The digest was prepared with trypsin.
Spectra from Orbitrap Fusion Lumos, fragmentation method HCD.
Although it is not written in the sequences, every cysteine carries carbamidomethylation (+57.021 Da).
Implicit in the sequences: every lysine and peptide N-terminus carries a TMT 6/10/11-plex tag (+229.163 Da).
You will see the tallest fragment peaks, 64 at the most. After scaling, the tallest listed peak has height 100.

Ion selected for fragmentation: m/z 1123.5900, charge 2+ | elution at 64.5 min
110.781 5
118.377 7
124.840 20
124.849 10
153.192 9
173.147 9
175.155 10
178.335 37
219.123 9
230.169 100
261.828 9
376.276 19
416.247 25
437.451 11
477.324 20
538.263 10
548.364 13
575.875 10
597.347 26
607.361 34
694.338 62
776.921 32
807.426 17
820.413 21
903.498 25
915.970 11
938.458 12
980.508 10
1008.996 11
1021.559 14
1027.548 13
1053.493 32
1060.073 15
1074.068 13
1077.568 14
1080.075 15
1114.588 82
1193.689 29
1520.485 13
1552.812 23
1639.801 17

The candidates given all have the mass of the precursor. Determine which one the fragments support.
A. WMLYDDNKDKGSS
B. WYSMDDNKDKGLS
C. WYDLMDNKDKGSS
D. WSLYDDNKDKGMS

C, i.e. WYDLMDNKDKGSS.

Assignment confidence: 0.99
Ions assigned: y4 (607.36), y7 (1193.69), y7²⁺ (597.35), y10 (1552.81), y10²⁺ (776.92), y12²⁺ (915.97), b1 (416.25), b3 (694.34), b4 (807.43), b5 (938.46), b6 (1053.49), b9 (1639.80), b9²⁺ (820.41), b11²⁺ (1027.55), parent-H2O²⁺ (1114.59), tag ion (230.17)